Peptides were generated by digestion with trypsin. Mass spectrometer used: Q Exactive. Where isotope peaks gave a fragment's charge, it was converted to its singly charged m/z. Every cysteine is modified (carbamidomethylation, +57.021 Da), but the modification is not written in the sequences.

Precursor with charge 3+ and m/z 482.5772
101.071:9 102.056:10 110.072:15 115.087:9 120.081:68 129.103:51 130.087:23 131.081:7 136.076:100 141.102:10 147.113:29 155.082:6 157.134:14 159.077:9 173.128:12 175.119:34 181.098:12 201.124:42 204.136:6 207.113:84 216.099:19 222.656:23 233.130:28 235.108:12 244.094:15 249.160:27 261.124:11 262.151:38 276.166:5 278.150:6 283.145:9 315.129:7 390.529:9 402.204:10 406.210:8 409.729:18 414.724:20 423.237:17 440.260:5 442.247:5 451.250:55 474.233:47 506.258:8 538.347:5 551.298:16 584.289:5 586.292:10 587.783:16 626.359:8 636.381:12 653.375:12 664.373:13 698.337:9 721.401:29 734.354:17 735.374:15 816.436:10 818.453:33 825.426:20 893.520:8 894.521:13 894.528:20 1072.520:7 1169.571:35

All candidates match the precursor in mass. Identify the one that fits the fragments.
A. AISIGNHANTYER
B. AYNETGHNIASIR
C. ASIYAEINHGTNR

Answer: C, ASIYAEINHGTNR. Series b and y, matched ions: 2 for A, 2 for B and 7 for C.

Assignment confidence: 0.99
Peaks accounted for:
m/z 102.06: imm(E)
m/z 110.07: imm(H)
m/z 131.08: a2
m/z 136.08: imm(Y)
m/z 159.08: b2
m/z 175.12: y1
m/z 406.21: y7^2
m/z 506.26: b5
m/z 584.29: y5
m/z 587.78: y10^2
m/z 698.34: y6